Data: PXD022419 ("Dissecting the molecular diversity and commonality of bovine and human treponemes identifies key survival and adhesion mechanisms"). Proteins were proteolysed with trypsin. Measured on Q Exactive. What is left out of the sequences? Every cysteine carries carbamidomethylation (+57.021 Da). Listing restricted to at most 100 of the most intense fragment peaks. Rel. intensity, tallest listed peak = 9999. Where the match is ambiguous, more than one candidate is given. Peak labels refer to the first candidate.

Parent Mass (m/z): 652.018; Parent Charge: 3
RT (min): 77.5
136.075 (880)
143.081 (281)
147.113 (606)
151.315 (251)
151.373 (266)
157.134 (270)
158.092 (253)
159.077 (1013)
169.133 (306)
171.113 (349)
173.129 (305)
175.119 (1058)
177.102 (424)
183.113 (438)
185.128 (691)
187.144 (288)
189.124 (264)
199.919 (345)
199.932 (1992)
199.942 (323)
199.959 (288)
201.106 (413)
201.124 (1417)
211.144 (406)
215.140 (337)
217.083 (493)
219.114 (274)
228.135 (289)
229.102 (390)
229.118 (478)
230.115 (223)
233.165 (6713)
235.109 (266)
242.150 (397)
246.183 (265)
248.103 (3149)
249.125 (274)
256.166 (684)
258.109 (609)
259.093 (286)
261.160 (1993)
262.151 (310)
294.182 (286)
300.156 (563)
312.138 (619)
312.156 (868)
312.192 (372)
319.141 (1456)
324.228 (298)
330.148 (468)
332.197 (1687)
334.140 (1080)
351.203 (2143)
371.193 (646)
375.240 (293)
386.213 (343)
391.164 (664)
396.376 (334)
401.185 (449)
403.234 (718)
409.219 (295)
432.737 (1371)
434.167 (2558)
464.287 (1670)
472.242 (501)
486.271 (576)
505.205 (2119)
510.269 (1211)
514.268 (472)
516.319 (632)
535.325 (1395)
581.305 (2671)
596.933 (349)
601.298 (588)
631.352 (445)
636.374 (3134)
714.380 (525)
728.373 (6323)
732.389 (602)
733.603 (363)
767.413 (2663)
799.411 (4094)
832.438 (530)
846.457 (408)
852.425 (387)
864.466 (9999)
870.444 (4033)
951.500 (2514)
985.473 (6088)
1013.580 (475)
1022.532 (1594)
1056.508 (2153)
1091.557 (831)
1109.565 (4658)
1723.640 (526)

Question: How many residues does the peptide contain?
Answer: 19 residues.

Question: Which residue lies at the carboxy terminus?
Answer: It is lysine (K).

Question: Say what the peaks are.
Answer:
y1	147.113
y2	294.182
y3	351.203
y4	464.287
y5	535.325
y6	636.374
y7	767.413
y8	864.466
y8 2+	432.737
y9	951.500
y10	1022.532
y11	1109.565
b2	261.160
b3	332.197
b4	403.234
b5	516.319
b6	631.352
b7	732.389
y8-H2O	846.457
y11-H2O	1091.557
b7-H2O	714.380
a2	233.165
a4	375.240
internal-AA	143.081
internal-IA-CO	157.134
internal-SA	159.077
internal-LG	171.113
internal-IS-CO	173.129
internal-IS-H2O	183.113
internal-IA	185.128
internal-TI-CO	187.144
internal-PM-CO	201.106
internal-IS	201.124
internal-TI	215.140
internal-DT	217.083
internal-PM	229.102
internal-LD	229.118
internal-ALG	242.150
internal-IAA	256.166
internal-ALD	300.156
internal-PMT-H2O	312.138
internal-PMT	330.148
internal-AALD	371.193
internal-PMTA	401.185
internal-PMTAL	514.268

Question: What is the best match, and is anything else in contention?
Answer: FIAALDTISASPMTALGFK
Estimated probability: 0.99
Could also be: -

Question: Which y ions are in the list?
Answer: y1, y2, y3, y4, y5, y6, y7, y8, y9, y10 and y11.

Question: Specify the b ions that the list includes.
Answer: b2, b3, b4, b5, b6 and b7.